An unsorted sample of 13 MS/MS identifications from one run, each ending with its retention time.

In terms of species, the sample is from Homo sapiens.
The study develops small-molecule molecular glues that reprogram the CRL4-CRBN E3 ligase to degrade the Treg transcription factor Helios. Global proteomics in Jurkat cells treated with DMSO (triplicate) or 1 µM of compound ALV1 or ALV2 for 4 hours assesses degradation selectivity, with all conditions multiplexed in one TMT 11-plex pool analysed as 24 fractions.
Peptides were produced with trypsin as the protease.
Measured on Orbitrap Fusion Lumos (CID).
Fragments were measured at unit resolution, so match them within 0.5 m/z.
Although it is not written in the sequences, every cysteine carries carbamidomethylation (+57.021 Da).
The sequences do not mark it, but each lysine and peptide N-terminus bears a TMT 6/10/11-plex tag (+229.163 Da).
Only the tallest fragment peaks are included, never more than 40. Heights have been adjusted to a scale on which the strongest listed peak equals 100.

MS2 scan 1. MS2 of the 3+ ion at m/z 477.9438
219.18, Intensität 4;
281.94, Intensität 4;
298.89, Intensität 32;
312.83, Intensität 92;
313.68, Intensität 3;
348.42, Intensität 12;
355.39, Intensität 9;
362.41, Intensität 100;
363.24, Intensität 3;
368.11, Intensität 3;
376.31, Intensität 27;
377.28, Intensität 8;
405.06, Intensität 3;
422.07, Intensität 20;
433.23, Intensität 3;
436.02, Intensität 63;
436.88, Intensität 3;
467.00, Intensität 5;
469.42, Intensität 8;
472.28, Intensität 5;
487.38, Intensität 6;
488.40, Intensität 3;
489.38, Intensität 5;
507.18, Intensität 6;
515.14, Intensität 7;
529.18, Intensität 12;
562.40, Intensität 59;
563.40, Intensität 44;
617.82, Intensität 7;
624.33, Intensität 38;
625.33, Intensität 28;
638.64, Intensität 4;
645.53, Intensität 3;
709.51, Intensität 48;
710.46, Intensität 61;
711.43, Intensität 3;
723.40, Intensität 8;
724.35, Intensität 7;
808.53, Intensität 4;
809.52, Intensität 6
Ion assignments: {"y1 +K": 376.31, "y2 +W": 562.40, "y3 +F": 709.51, "y3²⁺": 355.39, "y4 +V": 808.53, "b2 +QE": 487.38, "b3 +H": 624.33, "b3²⁺": 312.83, "b4 +V": 723.40, "b4²⁺": 362.41, "b5²⁺ +F": 436.02, "b2-H2O": 469.42, "y1 iso1": 377.28}
Candidates:
1. QEHVFWK	99%
RT (min): 54.4

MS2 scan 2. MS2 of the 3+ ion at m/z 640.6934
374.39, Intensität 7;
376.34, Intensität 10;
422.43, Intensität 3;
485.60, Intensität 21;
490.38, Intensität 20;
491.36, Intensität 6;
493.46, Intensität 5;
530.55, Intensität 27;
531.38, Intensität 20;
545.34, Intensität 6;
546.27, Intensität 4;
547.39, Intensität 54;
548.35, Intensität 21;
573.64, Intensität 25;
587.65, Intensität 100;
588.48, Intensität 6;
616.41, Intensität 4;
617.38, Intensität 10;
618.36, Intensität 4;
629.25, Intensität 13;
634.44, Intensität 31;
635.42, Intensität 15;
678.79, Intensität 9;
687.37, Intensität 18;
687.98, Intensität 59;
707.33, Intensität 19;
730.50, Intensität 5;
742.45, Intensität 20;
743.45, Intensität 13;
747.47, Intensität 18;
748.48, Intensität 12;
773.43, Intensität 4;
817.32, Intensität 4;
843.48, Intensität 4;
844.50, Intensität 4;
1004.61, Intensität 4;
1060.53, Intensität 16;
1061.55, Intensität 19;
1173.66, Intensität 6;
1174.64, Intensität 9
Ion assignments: {"y1 +K": 376.34, "y2 +N": 490.38, "y3 +G": 547.39, "y4 +S": 634.44, "y5 +L": 747.47, "y5²⁺": 374.39, "b5": 742.45, "b6 +T": 843.48, "b8 +CG": 1060.53, "b9 +I": 1173.66, "b9²⁺": 587.65, "y4-H2O": 616.41, "y4-NH3": 617.38, "y5-NH3": 730.50, "b7-H2O²⁺": 493.46, "y2 iso1": 491.36, "y3 iso1": 548.35, "y4-NH3 iso1": 618.36, "y4 iso1": 635.42}
Candidates:
1. QGDLVTCGILSGNK	99%
RT (min): 106.5

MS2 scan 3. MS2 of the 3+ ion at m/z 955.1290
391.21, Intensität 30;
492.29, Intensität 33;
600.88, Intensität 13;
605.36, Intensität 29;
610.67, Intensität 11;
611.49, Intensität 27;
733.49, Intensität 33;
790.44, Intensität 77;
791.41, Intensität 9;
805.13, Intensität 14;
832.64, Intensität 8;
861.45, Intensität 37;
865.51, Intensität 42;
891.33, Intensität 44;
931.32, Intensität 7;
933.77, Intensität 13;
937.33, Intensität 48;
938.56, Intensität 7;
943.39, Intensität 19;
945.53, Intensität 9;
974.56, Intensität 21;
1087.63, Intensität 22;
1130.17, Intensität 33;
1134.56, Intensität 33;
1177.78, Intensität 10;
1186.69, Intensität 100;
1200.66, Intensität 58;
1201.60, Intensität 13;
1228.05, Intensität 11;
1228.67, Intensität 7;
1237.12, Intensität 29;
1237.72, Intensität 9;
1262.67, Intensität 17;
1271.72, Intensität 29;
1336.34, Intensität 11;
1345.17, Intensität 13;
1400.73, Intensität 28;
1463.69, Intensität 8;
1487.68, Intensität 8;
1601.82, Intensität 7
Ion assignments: {"y3 +SER": 391.21, "y4 +T": 492.29, "y5 +L": 605.36, "y6 +Q": 733.49, "y7 +Q": 861.45, "y8 +I": 974.56, "y9 +C": 1134.56, "y10 +Q": 1262.67, "y12 +SN": 1463.69, "y14²⁺ +AE": 832.64, "b5": 790.44, "b8 +PSL": 1087.63, "b9 +I": 1200.66, "b9²⁺": 600.88, "b10 +A": 1271.72, "b11 +E": 1400.73, "b12 +S": 1487.68, "b13 +N": 1601.82, "b14²⁺ +Q": 865.51, "b18²⁺": 1130.17, "b19²⁺ +L": 1186.69, "b20²⁺ +T": 1237.12, "b22²⁺ +SE": 1345.17, "b19-H2O²⁺": 1177.78, "b20-H2O²⁺": 1228.05, "b22-H2O²⁺": 1336.34, "y16²⁺ or b15²⁺": 945.53, "b5 iso1": 791.41, "b9 iso1": 1201.60}
Candidates:
1. ENEGMPSLIAESNQCIQQLTSER	99%
RT (min): 176.5

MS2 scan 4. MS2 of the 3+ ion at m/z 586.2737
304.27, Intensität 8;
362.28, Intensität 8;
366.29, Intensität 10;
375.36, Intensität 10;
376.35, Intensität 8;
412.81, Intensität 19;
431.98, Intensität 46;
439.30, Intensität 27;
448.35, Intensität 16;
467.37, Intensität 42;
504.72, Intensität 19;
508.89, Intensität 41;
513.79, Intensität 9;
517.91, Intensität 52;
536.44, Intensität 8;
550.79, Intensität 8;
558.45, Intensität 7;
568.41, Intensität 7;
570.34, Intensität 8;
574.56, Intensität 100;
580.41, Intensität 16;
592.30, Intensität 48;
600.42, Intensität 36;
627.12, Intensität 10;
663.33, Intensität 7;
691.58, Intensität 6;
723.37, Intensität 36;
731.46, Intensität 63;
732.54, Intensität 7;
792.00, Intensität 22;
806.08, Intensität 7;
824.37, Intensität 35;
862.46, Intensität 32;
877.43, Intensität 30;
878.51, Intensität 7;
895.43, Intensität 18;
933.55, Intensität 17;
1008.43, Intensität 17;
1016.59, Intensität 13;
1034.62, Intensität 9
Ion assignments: {"y2 +ER": 304.27, "y4 +CQ": 592.30, "y5 +M": 723.37, "y5²⁺": 362.28, "y6 +T": 824.37, "y6²⁺": 412.81, "y7 +A": 895.43, "y7²⁺": 448.35, "y8²⁺ +M": 513.79, "b3 +LQE": 600.42, "b4 +M": 731.46, "b4²⁺": 366.29, "b5 +M": 862.46, "b6 +A": 933.55, "b6²⁺": 467.37, "b7 +T": 1034.62, "b7²⁺": 517.91, "b9²⁺ +MC": 663.33, "b11²⁺ +QE": 792.00, "y7-H2O²⁺": 439.30, "y8-H2O": 1008.43, "y8-H2O²⁺": 504.72, "y9-H2O²⁺": 570.34, "b7-H2O": 1016.59, "b7-H2O²⁺": 508.89, "b8-H2O²⁺": 574.56, "p-H2O³⁺": 580.41, "b4 iso1": 732.54}
Candidates:
1. LQEMMATMCQER	99%
RT (min): 122.5

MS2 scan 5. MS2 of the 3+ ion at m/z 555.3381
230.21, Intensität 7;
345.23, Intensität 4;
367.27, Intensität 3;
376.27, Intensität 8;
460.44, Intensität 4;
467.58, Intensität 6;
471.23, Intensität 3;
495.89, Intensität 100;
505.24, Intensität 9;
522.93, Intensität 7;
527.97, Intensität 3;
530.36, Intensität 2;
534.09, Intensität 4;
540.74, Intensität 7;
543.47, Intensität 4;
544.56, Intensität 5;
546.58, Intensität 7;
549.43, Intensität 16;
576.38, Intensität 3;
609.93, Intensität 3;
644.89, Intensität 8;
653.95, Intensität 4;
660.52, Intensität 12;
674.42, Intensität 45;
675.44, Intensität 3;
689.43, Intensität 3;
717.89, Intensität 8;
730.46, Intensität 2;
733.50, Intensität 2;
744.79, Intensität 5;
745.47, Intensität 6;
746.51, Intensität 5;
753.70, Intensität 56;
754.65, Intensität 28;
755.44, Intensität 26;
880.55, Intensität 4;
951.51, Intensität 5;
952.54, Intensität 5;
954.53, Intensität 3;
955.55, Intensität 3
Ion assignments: {"y1 +K": 376.27, "y2 +K": 733.50, "y3²⁺ +W": 460.44, "y4²⁺ +A": 495.89, "y6²⁺ +LD": 609.93, "y7²⁺ +T": 660.52, "b1 +D": 345.23, "b4 +TLD": 674.42, "b5 +A": 745.47, "b7²⁺ +WK": 644.89, "p-H2O³⁺": 549.43, "b4 iso1": 675.44}
Candidates:
1. DTLDAWKK	99%
RT (min): 71.6

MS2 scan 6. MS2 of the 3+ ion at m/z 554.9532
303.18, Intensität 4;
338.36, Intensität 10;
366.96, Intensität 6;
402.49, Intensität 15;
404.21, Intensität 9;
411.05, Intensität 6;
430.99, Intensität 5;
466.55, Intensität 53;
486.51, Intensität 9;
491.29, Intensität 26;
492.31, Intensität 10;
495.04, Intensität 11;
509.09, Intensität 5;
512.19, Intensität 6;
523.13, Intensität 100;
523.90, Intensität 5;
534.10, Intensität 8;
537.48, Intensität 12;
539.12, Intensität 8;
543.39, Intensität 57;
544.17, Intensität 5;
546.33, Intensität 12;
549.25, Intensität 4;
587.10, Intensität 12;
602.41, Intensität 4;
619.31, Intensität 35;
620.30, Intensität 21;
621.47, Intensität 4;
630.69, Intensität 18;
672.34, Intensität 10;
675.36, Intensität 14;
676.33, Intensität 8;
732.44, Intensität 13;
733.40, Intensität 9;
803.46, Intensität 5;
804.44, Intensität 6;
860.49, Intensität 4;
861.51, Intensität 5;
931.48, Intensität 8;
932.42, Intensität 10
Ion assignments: {"y2 +QR": 303.18, "y3 +T": 404.21, "y4 +S": 491.29, "y5 +Q": 619.31, "y6 +L": 732.44, "y6²⁺": 366.96, "y7 +Q": 860.49, "y7²⁺": 430.99, "y8²⁺ +Q": 495.04, "b3 +MNA": 546.33, "b4 +E": 675.36, "b4²⁺": 338.36, "b5 +Q": 803.46, "b6 +Q": 931.48, "b6²⁺": 466.55, "b7²⁺ +L": 523.13, "b8²⁺ +Q": 587.10, "b9²⁺ +S": 630.69, "y5-NH3": 602.41, "y4 iso1": 492.31}
Candidates:
1. MNAEQQLQSTQR	99%
RT (min): 25.2

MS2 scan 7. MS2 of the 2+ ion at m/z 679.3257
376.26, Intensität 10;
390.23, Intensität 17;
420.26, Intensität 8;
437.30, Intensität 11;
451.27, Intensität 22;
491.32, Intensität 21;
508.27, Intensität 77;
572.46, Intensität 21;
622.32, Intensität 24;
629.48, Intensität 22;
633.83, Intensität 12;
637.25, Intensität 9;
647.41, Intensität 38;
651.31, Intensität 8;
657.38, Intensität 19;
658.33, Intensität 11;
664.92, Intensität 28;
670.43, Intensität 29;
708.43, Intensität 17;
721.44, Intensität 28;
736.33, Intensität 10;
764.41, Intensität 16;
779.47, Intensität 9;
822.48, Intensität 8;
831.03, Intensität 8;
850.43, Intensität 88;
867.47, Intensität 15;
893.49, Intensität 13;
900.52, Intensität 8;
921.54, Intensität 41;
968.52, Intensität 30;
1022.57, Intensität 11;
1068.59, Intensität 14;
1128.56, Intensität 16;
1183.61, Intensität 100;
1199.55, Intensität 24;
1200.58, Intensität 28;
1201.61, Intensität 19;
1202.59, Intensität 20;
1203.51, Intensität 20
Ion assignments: {"y3 +FDR": 437.30, "y4 +A": 508.27, "y5 +E": 637.25, "y6 +V": 736.33, "y7 +M": 867.47, "y8 +T": 968.52, "b1 +C": 390.23, "b2 +T": 491.32, "b3 +M": 622.32, "b4 +V": 721.44, "b5 +E": 850.43, "b6 +A": 921.54, "b7 +F": 1068.59, "b8 +D": 1183.61, "y3-NH3": 420.26, "a5": 822.48, "a6": 893.49, "p-H2O²⁺": 670.43}
Candidates:
1. CTMVEAFDR	99%
RT (min): 60.2

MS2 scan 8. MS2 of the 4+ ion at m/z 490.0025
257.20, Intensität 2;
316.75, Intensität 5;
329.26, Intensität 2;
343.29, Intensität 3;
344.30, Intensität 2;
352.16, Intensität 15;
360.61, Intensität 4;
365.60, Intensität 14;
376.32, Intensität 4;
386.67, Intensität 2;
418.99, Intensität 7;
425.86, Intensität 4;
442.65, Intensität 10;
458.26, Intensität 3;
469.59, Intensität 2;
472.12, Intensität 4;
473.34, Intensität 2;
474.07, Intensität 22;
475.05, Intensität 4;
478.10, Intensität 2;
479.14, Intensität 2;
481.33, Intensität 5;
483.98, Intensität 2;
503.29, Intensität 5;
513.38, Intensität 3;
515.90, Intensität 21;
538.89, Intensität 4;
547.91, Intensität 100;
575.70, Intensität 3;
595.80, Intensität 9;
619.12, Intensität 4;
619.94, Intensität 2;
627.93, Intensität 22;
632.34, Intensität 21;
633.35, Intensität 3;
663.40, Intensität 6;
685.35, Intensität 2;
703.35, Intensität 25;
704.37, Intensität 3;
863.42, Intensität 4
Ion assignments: {"y1 +K": 376.32, "y2 +H": 513.38, "y2²⁺": 257.20, "y5²⁺ +HSL": 425.86, "y7²⁺ +PM[Oxidation]": 547.91, "y7³⁺": 365.60, "y8²⁺ +C": 627.93, "y9²⁺ +A": 663.40, "y9³⁺": 442.65, "b1 +L": 343.29, "b2 +C": 503.29, "b3 +E": 632.34, "b4 +A": 703.35, "b4²⁺": 352.16, "b5 +C": 863.42, "b3 iso1": 633.35, "b4 iso1": 704.37}
Candidates:
1. LCEACPM[Oxidation]HSLHK	99%
RT (min): 26.2

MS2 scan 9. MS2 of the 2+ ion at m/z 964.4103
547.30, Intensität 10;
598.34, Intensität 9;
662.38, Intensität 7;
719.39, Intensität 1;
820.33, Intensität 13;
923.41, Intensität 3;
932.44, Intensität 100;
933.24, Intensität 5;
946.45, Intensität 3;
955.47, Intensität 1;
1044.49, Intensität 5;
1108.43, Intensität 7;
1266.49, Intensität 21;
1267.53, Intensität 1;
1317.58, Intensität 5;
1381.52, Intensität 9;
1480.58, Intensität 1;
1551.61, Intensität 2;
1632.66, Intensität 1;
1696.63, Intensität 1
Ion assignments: {"y7": 820.33, "y14": 1480.58, "y15 +A": 1551.61, "b9": 1108.43, "b14": 1696.63, "y4 or b3": 547.30, "y12 or b11": 1266.49, "y13 or b12": 1381.52}
Candidates:
1. M[Oxidation]AVDGGCGDTGDWEGR	99%
RT (min): 28.2

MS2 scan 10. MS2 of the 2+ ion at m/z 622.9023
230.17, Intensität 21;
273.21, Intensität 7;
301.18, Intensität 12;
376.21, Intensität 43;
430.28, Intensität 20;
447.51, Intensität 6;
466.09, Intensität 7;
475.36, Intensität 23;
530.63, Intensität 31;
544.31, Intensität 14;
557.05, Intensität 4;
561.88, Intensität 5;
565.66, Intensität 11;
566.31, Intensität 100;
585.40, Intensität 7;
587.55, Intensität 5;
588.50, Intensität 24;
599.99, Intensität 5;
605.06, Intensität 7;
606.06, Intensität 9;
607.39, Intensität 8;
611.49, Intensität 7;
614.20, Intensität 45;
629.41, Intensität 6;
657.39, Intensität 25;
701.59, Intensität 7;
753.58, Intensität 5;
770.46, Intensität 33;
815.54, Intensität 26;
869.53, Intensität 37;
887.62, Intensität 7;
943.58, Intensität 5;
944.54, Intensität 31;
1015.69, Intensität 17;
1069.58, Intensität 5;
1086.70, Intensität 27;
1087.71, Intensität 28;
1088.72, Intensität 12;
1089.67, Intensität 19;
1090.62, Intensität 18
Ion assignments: {"y1 +K": 376.21, "y2 +V": 475.36, "y3 +L": 588.50, "y4 +L": 701.59, "y5 +N": 815.54, "y6 +E": 944.54, "b1 +A": 301.18, "b2 +E": 430.28, "b3 +N": 544.31, "b4 +L": 657.39, "b5 +L": 770.46, "b6 +V": 869.53, "b5-NH3": 753.58, "a1": 273.21, "a4": 629.41, "p-H2O²⁺": 614.20}
Candidates:
1. AENLLVK	99%
RT (min): 77.7

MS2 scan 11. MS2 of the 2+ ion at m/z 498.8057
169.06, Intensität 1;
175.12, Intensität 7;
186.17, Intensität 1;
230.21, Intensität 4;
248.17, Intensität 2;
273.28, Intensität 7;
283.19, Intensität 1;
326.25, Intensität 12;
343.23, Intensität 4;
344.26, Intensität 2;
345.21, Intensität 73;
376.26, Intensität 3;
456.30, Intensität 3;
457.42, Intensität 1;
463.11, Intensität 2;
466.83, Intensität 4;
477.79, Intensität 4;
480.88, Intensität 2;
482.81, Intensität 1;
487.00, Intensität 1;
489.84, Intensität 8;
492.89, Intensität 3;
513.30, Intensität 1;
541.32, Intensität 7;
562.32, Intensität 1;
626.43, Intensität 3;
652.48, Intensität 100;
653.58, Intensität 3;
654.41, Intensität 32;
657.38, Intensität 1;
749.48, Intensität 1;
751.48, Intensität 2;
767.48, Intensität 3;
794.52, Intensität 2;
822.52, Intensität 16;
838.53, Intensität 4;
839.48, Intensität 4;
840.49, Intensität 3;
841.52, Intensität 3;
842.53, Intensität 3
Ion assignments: {"y1 +R": 175.12, "y3 +PA": 343.23, "y4 +L": 456.30, "y6 +PV": 652.48, "b1 +D": 345.21, "b3 +PV": 541.32, "b4 +L": 654.41, "b5 +P": 751.48, "b6 +A": 822.52, "y3-NH3": 326.25, "a4": 626.43, "a6": 794.52, "p-H2O²⁺": 489.84, "y6 iso1": 653.58}
Candidates:
1. DPVLPAR	98%
RT (min): 31.7

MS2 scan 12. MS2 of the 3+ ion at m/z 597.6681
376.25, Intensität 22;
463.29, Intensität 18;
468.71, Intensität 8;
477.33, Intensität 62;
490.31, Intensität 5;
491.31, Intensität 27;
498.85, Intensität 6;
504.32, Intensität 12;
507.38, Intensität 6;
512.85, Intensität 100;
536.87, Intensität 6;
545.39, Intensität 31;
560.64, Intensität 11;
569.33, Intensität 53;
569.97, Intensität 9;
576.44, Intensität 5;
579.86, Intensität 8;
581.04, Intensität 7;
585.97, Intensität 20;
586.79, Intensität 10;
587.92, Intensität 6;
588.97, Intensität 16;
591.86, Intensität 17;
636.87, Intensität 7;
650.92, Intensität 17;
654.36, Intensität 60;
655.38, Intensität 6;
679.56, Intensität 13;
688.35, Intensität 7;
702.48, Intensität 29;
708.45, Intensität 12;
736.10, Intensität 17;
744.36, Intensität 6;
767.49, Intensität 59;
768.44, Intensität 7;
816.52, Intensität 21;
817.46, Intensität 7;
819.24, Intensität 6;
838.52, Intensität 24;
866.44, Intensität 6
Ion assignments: {"y1 +K": 376.25, "y2 +D": 491.31, "y3 +Y": 654.36, "y4 +L": 767.49, "y5 +A": 838.52, "y7²⁺ +NH": 545.39, "b4": 702.48, "b5 +N": 816.52, "b6²⁺ +H": 477.33, "b7²⁺ +A": 512.85, "b8²⁺ +L": 569.33, "b10²⁺ +YD": 708.45, "p-H2O³⁺": 591.86, "y3 iso1": 655.38, "y4 iso1": 768.44, "b5 iso1": 817.46}
Candidates:
1. MILDNHALYDK	99%
RT (min): 94.4

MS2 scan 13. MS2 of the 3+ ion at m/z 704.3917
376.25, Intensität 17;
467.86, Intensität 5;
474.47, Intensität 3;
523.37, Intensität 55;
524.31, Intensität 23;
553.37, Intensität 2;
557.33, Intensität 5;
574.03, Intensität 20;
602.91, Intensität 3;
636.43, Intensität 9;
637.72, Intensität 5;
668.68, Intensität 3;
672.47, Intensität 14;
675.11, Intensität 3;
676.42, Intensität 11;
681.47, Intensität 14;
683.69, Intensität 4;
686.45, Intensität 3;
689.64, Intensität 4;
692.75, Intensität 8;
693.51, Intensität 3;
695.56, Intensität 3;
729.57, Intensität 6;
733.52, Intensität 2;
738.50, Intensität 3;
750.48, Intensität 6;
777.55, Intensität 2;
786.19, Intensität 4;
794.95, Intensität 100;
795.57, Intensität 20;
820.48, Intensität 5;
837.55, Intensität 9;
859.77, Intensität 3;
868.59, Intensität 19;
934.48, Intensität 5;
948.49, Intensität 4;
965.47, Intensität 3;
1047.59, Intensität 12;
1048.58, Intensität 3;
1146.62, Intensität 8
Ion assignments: {"y1 +K": 376.25, "y2 +F": 523.37, "y3 +L": 636.43, "y4 +N": 750.48, "y5 +S": 837.55, "y6 +Q": 965.47, "b6": 934.48, "b7 +I": 1047.59, "b8 +V": 1146.62, "b8²⁺": 574.03, "b10²⁺ +QS": 681.47, "b11²⁺ +N": 738.50, "b12²⁺ +L": 794.95, "b13²⁺ +F": 868.59, "y4-NH3": 733.52, "y5-NH3": 820.48, "b10-H2O²⁺": 672.47, "b11-H2O²⁺": 729.57, "b7 iso1": 1048.58}
Candidates:
1. VQSM[Oxidation]NEIVQSNLFK	99%
RT (min): 120.1